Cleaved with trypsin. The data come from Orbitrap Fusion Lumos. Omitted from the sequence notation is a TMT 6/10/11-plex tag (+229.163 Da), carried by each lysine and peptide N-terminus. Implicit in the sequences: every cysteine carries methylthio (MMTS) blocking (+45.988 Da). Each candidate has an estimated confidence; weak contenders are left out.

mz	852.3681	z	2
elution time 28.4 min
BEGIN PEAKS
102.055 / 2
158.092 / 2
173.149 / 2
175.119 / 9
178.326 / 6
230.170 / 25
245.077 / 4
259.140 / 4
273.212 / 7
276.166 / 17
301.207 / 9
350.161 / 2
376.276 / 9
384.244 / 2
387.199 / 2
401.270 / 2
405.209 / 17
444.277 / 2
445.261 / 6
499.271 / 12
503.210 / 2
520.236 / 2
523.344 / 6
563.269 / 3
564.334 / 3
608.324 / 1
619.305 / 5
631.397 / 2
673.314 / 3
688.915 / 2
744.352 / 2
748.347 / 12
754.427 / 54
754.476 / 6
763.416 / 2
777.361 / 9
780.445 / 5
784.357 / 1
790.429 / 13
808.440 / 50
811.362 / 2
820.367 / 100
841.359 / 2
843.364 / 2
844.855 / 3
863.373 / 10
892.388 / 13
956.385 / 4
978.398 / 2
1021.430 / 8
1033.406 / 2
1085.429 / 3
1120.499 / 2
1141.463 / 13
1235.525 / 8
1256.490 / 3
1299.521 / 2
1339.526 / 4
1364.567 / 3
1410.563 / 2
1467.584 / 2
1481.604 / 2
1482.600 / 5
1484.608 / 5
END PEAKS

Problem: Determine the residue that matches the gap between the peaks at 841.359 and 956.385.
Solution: The match is aspartate (D): gap 115.026, residue mass 115.027.

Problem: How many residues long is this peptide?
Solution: The peptide is 12 residues long.

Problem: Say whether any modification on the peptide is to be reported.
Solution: Yes, the peptide has oxidation on M2 and deamidation on N3.

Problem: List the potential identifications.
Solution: AM[+15.9949]N[+0.9840]YDDEVDETR (confidence 0.99)

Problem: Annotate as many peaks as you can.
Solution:
precursor-CH4SO++	820.367
whole tag	230.170
y2+	276.166
y3+	405.209
b6-CH4SO+	892.388
y9+	1141.463
y6+	748.347
b3-CH4SO+	499.271
y7+	863.373
y1+	175.119
b5-CH4SO+	777.361
b1+	301.207
b9-CH4SO+	1235.525
b7-CH4SO+	1021.430
a1+	273.212
y5+	619.305
y11-CH4SO+	1339.526
y2-NH3+	259.140
b6+	956.385
b7+	1085.429
b10-CH4SO+	1364.567
b3+	563.269
y10+	1256.490
y1-NH3+	158.092
b8-CH4SO+	1120.499
b5+	841.359
b2-CH4SO+	384.244
y8+	978.398
b9+	1299.521
immonium E	102.055
precursor-H2O++	843.364
b10-H2O+	1410.563
y4+	520.236
y3-H2O+	387.199
y4-NH3+	503.210